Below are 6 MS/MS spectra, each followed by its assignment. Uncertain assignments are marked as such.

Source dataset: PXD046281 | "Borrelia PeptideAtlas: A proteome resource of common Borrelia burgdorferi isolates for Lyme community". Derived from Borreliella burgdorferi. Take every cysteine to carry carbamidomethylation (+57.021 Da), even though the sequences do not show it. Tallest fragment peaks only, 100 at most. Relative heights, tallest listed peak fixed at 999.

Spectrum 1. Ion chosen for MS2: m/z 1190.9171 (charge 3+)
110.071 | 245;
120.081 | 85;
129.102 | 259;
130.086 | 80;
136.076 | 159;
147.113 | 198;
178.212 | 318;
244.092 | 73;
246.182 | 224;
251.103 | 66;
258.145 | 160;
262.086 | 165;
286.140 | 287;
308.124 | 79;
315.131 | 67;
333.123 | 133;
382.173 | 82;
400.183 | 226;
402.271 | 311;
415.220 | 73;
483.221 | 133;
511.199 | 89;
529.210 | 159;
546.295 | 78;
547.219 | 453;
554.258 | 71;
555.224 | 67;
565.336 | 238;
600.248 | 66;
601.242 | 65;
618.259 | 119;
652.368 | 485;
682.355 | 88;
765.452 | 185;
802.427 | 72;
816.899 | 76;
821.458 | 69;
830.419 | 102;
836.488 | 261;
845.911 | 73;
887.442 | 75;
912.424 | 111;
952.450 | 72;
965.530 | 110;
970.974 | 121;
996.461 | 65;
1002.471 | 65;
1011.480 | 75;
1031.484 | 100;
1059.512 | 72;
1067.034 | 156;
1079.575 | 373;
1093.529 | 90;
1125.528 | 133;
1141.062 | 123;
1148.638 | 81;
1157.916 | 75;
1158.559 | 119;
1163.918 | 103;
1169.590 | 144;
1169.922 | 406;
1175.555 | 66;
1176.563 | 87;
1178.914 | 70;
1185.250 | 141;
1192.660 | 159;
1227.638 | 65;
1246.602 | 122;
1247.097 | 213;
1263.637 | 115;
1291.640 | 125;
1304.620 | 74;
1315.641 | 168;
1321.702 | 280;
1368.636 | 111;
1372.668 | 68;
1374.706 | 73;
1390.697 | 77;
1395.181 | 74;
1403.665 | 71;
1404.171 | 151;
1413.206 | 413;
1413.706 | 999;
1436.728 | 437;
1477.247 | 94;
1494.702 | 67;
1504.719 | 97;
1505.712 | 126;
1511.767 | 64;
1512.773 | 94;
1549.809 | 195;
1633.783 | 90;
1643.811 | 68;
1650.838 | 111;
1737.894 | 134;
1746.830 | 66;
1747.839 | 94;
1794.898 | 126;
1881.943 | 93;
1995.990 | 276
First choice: (ac)-TGVN(deam)MAKPVSYVFHGGSGSTIDEINEALSYGVVK selected as M+1 (85%); or something unlisted (15%)
Peak assignments:
- 110.071: immonium H
- 120.081: immonium F
- 129.102: y1-H2O
- 130.086: y1-NH3
- 136.076: immonium Y
- 147.113: y1
- 244.092: NE internal
- 246.182: y2
- 251.103: SY internal
- 308.124: SYG internal
- 315.131: NEA internal
- 402.271: y4
- 546.295: PVSYV internal
- 565.336: y5
- 652.368: y6
- 765.452: y7
- 836.488: y8
- 965.530: y9
- 1002.471: b20-NH3^2+
- 1011.480: b10-NH3
- 1067.034: y21^2+
- 1079.575: y10
- 1192.660: y11
- 1321.702: y12
- 1413.206: y27^2+
- 1413.706: y27^2+ isotope
- 1436.728: y13
- 1477.247: y28^2+
- 1494.702: b29-NH3^2+
- 1512.773: y29^2+
- 1549.809: y14
- 1737.894: y16
- 1881.943: y18
- 1995.990: y20

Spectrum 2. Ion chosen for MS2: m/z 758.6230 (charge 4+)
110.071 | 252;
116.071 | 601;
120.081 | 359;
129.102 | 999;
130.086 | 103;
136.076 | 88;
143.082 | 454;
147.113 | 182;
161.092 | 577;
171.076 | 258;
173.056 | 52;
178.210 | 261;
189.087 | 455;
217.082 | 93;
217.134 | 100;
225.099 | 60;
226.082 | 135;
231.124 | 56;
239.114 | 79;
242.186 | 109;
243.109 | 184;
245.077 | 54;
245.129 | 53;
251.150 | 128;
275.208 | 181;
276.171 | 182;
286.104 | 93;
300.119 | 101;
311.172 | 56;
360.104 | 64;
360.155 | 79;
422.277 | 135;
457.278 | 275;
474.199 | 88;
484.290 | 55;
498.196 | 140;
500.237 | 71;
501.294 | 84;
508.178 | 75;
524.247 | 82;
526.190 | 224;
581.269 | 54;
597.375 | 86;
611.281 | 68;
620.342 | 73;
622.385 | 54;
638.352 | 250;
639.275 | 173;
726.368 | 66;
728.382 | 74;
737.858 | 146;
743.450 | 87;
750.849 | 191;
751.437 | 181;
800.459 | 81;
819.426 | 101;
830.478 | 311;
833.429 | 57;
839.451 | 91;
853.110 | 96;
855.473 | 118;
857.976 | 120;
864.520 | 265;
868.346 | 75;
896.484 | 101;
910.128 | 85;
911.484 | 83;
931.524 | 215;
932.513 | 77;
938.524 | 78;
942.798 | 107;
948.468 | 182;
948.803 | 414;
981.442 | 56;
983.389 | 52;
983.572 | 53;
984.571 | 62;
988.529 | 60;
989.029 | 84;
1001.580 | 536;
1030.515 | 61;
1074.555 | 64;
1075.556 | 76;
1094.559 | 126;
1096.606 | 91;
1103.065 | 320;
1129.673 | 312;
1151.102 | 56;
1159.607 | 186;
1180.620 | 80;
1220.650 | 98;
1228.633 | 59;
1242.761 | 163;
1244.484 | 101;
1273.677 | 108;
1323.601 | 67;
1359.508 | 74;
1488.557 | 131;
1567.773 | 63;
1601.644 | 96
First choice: STN(deam)GDTHLGGDNFDDEIIKHLISEFKK (95%)
Peak assignments:
- 110.071: immonium H
- 120.081: immonium F
- 129.102: y1-H2O
- 130.086: y1-NH3
- 147.113: y1
- 161.092: a2
- 171.076: b2-H2O
- 173.056: N(deam)G internal
- 189.087: b2
- 217.082: TN(deam) internal
- 239.114: TH internal
- 242.186: IK internal
- 245.077: DE internal
- 251.150: y6^3+
- 275.208: y2
- 276.171: FK internal
- 286.104: b3-H2O
- 360.104: DDE internal
- 422.277: y3
- 501.294: y8^2+
- 620.342: y5-H2O
- 638.352: y5
- 751.437: y6
- 800.459: y13^2+
- 857.976: y14^2+
- 864.520: y7
- 910.128: y24^3+
- 948.468: y25^3+
- 948.803: y25^3+ isotope
- 983.572: y8-H2O
- 984.571: y8-H2O isotope
- 988.529: y16^2+
- 989.029: y16^2+ isotope
- 1001.580: y8
- 1074.555: y18^2+
- 1094.559: y19-NH3^2+
- 1103.065: y19^2+
- 1129.673: y9
- 1151.102: y20-NH3^2+
- 1159.607: y20^2+
- 1242.761: y10

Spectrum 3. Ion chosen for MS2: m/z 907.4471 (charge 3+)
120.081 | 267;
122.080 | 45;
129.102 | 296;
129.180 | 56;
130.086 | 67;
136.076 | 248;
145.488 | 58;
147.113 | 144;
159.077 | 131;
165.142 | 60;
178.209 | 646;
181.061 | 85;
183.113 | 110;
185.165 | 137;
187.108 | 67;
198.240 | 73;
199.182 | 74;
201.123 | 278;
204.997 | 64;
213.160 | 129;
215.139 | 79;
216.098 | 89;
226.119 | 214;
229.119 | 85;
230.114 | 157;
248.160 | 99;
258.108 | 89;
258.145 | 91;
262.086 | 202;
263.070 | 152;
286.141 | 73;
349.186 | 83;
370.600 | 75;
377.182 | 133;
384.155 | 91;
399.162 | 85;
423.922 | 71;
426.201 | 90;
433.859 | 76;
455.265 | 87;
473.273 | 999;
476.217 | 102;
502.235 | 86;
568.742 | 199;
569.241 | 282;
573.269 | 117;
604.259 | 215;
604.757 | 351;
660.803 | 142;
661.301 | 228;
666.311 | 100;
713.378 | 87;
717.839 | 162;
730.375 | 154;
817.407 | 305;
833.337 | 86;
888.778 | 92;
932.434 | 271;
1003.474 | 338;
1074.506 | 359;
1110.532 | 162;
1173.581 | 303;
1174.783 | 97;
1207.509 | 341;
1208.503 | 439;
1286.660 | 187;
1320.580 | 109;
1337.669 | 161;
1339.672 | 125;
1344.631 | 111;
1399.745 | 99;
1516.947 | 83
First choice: NM(ox)ITGAAQM(ox)DAAILLVAADSGAEPQTK selected as M+1 (98%)
Peak assignments:
- 129.102: y1-H2O
- 130.086: y1-NH3
- 147.113: y1
- 216.098: SGA internal
- 230.114: TGA internal
- 248.160: y2
- 258.108: DAA internal
- 262.086: b2
- 426.201: AEPQ internal
- 455.265: y4-H2O
- 473.273: y4
- 476.217: b4
- 502.235: y10^2+
- 730.375: y7
- 817.407: y8
- 932.434: y9
- 1003.474: y10
- 1074.506: y11
- 1173.581: y12
- 1207.509: b12
- 1208.503: b12 isotope
- 1286.660: y13
- 1320.580: b13
- 1399.745: y14

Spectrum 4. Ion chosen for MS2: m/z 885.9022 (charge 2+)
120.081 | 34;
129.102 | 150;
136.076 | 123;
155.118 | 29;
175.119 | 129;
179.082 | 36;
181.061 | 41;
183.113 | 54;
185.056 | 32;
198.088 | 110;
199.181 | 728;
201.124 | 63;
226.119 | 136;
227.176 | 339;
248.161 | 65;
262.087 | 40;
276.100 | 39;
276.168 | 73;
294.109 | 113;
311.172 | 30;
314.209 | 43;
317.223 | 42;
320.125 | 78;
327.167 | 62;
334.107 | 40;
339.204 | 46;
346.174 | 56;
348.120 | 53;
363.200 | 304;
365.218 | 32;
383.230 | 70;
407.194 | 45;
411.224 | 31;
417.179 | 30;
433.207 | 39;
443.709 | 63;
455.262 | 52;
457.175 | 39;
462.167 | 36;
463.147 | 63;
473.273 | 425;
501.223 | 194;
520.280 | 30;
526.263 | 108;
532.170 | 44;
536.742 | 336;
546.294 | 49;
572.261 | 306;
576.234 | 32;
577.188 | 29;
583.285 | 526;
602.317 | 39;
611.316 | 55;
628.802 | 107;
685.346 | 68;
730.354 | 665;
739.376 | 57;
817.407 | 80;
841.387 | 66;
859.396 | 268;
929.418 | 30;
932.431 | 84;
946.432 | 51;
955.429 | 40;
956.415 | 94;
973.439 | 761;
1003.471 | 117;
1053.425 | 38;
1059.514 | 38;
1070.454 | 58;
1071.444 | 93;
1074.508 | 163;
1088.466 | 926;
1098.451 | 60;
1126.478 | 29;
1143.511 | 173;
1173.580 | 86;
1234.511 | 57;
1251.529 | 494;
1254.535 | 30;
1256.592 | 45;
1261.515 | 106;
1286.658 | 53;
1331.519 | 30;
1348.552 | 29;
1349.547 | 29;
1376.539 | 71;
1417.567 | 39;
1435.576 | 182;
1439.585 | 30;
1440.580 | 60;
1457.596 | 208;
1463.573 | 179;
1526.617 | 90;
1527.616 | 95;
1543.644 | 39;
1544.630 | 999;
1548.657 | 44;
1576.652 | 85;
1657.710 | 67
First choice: not identified

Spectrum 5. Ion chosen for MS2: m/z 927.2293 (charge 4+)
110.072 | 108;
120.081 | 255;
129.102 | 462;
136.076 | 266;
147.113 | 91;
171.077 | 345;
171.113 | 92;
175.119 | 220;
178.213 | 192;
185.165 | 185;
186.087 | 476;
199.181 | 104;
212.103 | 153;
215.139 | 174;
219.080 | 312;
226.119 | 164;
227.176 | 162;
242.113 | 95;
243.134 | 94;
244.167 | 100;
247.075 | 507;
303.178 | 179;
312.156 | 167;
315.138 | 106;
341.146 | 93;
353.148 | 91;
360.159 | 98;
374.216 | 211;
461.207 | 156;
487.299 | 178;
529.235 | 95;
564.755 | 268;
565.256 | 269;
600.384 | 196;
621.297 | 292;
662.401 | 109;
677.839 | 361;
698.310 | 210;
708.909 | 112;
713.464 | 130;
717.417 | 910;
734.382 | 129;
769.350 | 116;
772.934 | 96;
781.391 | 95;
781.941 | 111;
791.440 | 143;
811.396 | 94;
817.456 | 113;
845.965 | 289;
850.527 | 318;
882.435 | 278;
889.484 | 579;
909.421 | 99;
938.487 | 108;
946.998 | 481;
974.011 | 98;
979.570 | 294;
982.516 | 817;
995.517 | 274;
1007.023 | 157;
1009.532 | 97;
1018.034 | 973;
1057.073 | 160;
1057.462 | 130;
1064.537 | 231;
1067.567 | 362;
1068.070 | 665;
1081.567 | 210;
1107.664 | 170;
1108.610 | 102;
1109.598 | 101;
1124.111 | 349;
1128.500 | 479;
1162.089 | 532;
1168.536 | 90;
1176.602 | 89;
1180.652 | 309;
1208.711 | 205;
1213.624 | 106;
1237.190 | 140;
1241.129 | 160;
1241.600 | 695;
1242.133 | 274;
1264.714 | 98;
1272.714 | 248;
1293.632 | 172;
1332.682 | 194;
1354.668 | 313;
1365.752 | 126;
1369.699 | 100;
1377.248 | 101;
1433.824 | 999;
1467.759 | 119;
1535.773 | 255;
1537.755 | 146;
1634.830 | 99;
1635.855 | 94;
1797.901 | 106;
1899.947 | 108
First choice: (ac)-NMITGAAQM(ox)DAAILLVAADSGAEPQTKEHLLLAQR (55%); or (ac)-NM(ox)ITGAAQMDAAILLVAADSGAEPQTKEHLLLAQR (40%)
Same sequence; the site is what is uncertain.
Peak assignments (first sequence):
- 110.072: immonium H
- 171.113: VA internal
- 175.119: y1
- 199.181: IL-CO internal
- 215.139: IT internal
- 226.119: PQ internal
- 227.176: IL internal
- 303.178: y2
- 374.216: y3
- 487.299: y4
- 600.384: y5
- 708.909: y12-NH3^2+
- 713.464: y6
- 717.417: y12^2+
- 772.934: y13-H2O^2+
- 781.941: y13^2+
- 817.456: y14^2+
- 845.965: y15^2+
- 850.527: y7
- 889.484: y16^2+
- 938.487: y17-NH3^2+
- 946.998: y17^2+
- 979.570: y8
- 982.516: y18^2+
- 1018.034: y19^2+
- 1067.567: y20^2+
- 1068.070: y20^2+ isotope
- 1107.664: y9
- 1124.111: y21^2+
- 1180.652: y22^2+
- 1208.711: y10
- 1237.190: y23^2+
- 1272.714: y24^2+
- 1365.752: y26^2+
- 1433.824: y12

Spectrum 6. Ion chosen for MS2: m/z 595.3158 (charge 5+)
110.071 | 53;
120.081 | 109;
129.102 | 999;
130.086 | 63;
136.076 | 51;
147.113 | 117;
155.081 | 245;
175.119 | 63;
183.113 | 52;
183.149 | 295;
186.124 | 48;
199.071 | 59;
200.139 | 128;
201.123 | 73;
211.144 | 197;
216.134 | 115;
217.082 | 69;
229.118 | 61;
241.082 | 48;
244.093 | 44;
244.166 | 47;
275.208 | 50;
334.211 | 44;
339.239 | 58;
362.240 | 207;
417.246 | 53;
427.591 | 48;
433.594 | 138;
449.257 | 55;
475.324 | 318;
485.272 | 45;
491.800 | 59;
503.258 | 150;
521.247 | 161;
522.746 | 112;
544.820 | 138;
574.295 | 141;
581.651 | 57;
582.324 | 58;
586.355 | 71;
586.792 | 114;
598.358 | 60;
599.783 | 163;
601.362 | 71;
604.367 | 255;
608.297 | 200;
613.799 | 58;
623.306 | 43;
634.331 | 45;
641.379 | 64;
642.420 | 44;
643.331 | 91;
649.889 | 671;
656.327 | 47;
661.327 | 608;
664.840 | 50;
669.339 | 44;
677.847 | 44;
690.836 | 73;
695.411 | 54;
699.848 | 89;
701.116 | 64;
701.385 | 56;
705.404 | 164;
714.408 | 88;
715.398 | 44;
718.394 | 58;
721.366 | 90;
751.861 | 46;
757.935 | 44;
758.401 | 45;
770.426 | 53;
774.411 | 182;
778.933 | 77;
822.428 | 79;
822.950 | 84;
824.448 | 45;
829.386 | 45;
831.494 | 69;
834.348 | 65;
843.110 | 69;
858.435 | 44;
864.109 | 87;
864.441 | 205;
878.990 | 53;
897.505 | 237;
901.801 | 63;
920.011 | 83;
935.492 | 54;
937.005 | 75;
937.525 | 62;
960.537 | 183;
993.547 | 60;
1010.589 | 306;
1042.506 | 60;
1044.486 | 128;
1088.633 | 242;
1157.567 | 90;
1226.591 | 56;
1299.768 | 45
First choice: not identified